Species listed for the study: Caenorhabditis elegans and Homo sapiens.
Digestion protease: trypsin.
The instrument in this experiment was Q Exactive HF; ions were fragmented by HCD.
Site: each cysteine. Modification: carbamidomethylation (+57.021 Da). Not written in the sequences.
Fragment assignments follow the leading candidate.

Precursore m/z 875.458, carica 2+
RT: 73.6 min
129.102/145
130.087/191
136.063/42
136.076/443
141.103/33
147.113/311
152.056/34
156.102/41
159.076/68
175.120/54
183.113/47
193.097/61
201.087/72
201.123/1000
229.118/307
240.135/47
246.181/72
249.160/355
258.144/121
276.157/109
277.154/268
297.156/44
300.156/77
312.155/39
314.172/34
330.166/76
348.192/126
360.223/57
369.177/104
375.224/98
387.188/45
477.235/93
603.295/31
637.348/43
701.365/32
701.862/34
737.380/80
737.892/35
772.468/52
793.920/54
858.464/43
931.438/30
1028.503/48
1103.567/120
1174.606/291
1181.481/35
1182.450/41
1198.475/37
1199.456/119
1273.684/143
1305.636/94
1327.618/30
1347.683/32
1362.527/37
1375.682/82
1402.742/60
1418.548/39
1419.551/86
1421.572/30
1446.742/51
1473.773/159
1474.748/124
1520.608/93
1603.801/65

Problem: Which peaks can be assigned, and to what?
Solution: 147.113 = y1+ +K, 276.157 = y2+ +E, 375.224 = y3+ +V, 772.468 = y7+, 1103.567 = y10+ +SED, 1174.606 = y11+ +A, 1273.684 = y12+ +V, 637.348 = y12++, 1402.742 = y13+ +E, 701.862 = y13++, 1473.773 = y14+ +A, 737.380 = y14++, 793.920 = y15++ +L, 277.154 = b2+ +YL, 348.192 = b3+ +A, 477.235 = b4+ +E, 603.295 = b11++, 1375.682 = b13+ +AV, 1474.748 = b14+ +V, 737.892 = b14++, 1603.801 = b15+ +E, 129.102 = y1-H2O+, 130.087 = y1-NH3+, 258.144 = y2-H2O+, 249.160 = a2+, 1347.683 = a13+, 159.076 = AS internal, 201.087 = AE internal, 201.123 = EV-CO internal, 229.118 = EV internal, 300.156 = AEV internal, 314.172 = LAE internal, 387.188 = EVAS internal, 136.076 = immonium Y

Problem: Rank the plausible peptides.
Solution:
* YLAEVASEDRAAVVEK (prob. 99%)

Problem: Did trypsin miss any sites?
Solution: After R10; 1 in total.

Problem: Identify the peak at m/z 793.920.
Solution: m/z 793.920 is labelled y15++, which refers to the last 15 residues (LAEVASEDRAAVVEK), charge 2+.

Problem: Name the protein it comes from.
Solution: 14-3-3-like protein 1 (par-5, P41932, Caenorhabditis elegans), residues 130 to 145.

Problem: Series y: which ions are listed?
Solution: y1, y2, y3, y7, y10, y11, y12, y13, y14 and y15.